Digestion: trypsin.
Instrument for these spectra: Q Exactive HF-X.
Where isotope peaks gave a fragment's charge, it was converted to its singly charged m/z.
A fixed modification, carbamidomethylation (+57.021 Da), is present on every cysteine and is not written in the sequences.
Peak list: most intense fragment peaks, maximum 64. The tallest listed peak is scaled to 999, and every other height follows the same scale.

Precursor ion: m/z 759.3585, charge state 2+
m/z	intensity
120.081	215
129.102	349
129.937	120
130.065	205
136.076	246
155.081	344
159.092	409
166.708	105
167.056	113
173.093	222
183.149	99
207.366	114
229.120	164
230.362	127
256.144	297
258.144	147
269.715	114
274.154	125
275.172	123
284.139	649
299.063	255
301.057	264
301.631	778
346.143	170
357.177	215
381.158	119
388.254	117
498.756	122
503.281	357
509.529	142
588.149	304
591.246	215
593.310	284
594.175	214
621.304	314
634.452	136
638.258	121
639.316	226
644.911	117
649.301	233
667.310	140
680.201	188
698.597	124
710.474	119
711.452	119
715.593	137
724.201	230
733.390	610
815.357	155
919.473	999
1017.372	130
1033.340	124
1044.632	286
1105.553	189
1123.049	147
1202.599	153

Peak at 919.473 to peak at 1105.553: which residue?
The gap is 186.080, which matches tryptophan (W), residue mass 186.079.

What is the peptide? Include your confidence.
1. EADPWWMVDLQK: almost certain, 99%

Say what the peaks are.
y7 919.473, y6 733.390, imm. W 159.092, y4 503.281, y1-18 129.102, a2 173.093, internal DLQ 357.177, y8 1105.553, internal MVD 346.143, internal PWWMVD 815.357, y9 1202.599, y2-17 258.144, y2 275.172, y3 388.254

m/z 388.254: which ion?
You are looking at y3 at m/z 388.254, which corresponds to the last 3 residues (LQK), charge 1+.